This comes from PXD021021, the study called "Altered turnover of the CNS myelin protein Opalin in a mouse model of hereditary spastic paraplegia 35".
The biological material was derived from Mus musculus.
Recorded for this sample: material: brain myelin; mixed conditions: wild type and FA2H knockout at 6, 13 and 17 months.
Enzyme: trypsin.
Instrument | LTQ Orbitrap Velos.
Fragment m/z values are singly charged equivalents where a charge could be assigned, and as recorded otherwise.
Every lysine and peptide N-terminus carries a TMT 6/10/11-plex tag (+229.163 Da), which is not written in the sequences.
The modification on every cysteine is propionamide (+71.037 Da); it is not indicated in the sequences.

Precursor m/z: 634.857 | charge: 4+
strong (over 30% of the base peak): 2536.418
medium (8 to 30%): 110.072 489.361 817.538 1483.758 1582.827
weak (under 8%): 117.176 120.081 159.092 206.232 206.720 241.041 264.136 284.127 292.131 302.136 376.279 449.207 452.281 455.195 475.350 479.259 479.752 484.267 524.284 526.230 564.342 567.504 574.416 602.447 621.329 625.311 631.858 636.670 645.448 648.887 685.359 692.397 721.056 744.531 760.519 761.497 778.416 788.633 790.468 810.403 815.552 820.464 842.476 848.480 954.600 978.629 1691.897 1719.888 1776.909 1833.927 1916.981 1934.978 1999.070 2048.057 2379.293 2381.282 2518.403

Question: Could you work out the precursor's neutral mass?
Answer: 2535.399 Da, from (m/z − 1.00728) × 4.

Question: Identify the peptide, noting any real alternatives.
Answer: IMRPDDANVAGNVHGGTILK, very strong

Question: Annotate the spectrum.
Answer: immonium H 110.07 | y(1) 376.28 | b(6)^2 479.26 | y(2) 489.36 | y(3) 602.45 | b(9)^2 621.33 | b(11)^2 685.36 | b(19)^3 721.06 | y(5) 760.52 | y(14)^2 790.47 | y(6) 817.54 | b(5) 842.48 | y(7) 954.60 | b(12) 1483.76 | b(13) 1582.83 | a(14) 1691.90 | b(14) 1719.89 | b(15) 1776.91 | b(16) 1833.93 | b(17)-H2O 1916.98 | b(17) 1934.98 | b(18) 2048.06 | p 2536.42

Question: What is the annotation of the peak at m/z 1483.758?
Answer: m/z: 1483.758 | Ion: b(12) | Description: the first 12 residues (IMRPDDANVAGN), charge 1+

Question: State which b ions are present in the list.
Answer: b5, b6, b9, b11, b12, b13, b14, b15, b16, b17, b18 and b19.

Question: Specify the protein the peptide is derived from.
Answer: Cytosolic acyl coenzyme A thioester hydrolase (Acot7, Q91V12), residues 60 to 79.